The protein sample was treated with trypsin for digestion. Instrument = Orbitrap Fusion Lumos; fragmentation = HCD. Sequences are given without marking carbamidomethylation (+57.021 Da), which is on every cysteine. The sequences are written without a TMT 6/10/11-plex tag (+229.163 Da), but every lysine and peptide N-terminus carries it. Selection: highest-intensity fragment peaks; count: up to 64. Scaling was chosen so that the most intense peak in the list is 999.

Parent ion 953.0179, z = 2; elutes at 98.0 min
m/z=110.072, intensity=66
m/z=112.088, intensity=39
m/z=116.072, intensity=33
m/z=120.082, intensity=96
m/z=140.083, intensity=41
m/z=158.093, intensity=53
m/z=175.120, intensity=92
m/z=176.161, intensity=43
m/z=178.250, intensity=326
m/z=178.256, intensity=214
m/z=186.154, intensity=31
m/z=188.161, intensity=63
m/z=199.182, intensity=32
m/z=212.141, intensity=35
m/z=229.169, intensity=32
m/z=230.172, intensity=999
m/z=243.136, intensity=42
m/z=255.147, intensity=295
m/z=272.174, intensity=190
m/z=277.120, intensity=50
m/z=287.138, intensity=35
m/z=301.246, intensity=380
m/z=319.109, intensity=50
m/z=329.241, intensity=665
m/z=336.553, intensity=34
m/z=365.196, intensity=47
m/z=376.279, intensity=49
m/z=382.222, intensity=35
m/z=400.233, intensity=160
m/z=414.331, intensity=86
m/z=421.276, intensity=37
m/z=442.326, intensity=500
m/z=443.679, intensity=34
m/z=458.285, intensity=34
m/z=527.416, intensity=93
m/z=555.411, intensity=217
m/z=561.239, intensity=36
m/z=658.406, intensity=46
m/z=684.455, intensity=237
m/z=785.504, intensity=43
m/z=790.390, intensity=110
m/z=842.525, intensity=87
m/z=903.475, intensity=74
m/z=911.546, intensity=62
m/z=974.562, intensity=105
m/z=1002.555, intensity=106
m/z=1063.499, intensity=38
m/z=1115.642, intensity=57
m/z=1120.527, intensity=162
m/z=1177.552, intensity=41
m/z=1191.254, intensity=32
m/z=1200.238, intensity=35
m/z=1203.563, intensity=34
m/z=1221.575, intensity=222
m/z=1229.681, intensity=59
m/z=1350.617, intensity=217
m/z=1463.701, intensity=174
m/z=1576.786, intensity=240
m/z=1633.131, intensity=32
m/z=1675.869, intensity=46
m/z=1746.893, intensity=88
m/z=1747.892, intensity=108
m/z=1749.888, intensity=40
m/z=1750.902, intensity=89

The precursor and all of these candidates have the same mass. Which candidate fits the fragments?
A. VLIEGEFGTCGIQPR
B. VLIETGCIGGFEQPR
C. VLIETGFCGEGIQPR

Answer: B (VLIETGCIGGFEQPR). Matched b and y ion counts: 11 for A, 20 for B and 15 for C.

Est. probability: 99%
Fragment matches:
- 230.172: tag ion
- 329.241: b1
- 442.326: b2
- 301.246: a1
- 255.147: y2-17
- 1576.786: y14
- 684.455: b4
- 1221.575: y11
- 555.411: b3
- 1350.617: y12
- 272.174: y2
- 1463.701: y13
- 1120.527: y10
- 400.233: y3
- 790.390: y7
- 1002.555: b7
- 974.562: a7
- 120.082: Imm-F
- 527.416: a3
- 175.120: y1
- 842.525: b6
- 414.331: a2
- 903.475: y8
- 1229.681: b10
- 1115.642: b8
- 158.093: y1-17
- 319.109: internal TGC
- 277.120: internal FE
- 785.504: b5
- 243.136: internal IE
- 112.088: Imm-R-17
- 1063.499: y9
- 382.222: y3-18
- 1203.563: y11-18